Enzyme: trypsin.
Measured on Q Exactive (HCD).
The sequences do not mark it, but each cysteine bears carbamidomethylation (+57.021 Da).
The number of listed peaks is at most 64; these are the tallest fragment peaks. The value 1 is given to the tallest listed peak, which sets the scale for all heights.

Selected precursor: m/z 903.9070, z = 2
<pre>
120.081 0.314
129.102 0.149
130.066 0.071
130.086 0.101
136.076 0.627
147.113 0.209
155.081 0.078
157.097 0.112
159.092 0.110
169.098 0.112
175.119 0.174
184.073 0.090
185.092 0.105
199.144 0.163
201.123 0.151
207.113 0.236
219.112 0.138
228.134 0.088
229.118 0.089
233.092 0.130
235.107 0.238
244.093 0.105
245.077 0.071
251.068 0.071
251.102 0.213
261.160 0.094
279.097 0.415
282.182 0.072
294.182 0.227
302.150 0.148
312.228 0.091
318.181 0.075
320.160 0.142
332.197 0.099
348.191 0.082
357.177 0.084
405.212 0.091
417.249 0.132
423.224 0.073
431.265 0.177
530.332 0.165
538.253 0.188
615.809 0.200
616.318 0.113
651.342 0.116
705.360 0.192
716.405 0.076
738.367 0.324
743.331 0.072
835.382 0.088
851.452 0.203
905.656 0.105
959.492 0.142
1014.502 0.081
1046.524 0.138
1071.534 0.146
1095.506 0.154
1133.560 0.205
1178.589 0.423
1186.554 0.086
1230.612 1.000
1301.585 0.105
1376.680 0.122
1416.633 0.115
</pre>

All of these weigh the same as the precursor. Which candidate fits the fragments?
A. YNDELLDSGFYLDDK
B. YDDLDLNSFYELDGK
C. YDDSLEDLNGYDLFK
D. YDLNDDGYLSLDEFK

D, i.e. YDLNDDGYLSLDEFK. Matched b and y ions stand at 1 for A, 2 for B, 3 for C and 12 for D.

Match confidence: firm, 99%
Ion assignments: imm(F) (120.081), y1-H2O (129.102), y1-NH3 (130.086), imm(Y) (136.076), y1 (147.113), a2 (251.102), b2 (279.097), y2 (294.182), y3-H2O (405.212), y3 (423.224), y4 (538.253), y5 (651.342), y6 (738.367), y7 (851.452), y8 (1014.502), y9 (1071.534), y10 (1186.554), y11 (1301.585)